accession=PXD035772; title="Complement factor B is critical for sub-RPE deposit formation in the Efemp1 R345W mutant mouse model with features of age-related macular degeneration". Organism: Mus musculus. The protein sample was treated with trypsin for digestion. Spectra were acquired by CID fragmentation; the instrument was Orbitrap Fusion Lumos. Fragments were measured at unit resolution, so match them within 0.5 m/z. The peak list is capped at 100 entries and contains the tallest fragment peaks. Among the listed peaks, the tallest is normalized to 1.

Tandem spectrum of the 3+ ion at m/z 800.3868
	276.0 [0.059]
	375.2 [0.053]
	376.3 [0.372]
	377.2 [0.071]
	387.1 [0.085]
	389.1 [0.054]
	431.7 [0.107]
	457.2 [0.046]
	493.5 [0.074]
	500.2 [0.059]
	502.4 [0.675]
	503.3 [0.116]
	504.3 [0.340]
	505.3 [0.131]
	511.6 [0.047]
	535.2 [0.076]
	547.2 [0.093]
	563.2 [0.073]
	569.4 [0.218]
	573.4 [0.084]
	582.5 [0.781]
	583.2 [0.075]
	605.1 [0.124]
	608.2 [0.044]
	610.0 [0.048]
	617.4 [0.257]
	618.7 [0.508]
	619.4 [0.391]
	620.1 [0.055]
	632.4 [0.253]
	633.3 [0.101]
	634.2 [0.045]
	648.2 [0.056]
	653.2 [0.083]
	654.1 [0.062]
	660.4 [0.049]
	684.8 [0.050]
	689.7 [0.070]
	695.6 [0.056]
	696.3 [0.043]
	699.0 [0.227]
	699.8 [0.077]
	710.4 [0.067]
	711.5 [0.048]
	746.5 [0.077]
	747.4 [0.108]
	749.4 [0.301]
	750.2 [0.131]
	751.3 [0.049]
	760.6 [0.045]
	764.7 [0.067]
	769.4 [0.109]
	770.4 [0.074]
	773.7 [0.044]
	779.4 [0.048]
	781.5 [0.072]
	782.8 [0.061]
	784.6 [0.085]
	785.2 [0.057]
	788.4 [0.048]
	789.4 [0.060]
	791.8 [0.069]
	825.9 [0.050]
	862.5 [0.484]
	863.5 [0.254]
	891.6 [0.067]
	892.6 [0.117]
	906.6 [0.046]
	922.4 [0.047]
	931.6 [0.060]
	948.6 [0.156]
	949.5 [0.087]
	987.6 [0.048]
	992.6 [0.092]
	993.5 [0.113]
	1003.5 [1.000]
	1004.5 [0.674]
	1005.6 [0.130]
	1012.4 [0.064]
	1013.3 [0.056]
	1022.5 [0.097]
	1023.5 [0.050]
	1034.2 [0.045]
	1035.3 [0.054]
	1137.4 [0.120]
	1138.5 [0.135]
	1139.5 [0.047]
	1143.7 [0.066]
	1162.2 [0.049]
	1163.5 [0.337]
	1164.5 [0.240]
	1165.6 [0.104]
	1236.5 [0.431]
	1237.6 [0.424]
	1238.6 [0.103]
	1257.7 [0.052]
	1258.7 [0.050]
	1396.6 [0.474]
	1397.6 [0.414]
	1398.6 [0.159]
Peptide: (+229.16)-M(+15.99)DASVIC(+57.02)DVC(+57.02)PC(+57.02)ELQK(+229.16)
Assignment confidence: secure, 99%
Not ruled out: none found
Chemical formula: C93[13C]8H169N23[15N]2O33S4; Theoretical neutral mass: 2398.1407 Da; Intensity explained: 65%; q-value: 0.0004; Organism: Mus musculus; Residues the ladder does not order: M1-A3, S4-V5
Peak identities: 1003.5: y_6, 582.5: y_7++, 502.4: y_6++, 1004.5: y_6 M+1, 618.7: b_9++, 862.5: b_6, 1396.6: b_10, 1236.5: b_9, 1237.6: b_9 M+1, 1397.6: b_10 M+1, 376.3: y_1, 504.3: y_2, 1163.5: y_7, 749.4: b_5, 617.4: y_3, 863.5: b_6 M+1, 1164.5: y_7 M+1, 699.0: b_10++, 569.4: b_8++, 948.6: b_14++, 505.3: y_2 M+1, 750.2: b_5 M+1, 1137.4: b_8, 769.4: y_10++, 747.4: b_11++, 431.7: b_6++, 1022.5: b_7, 746.5: y_4, 535.2: a_3, 563.2: b_3, 1023.5: b_7 M+1, 825.9: y_11++, 906.6: y_5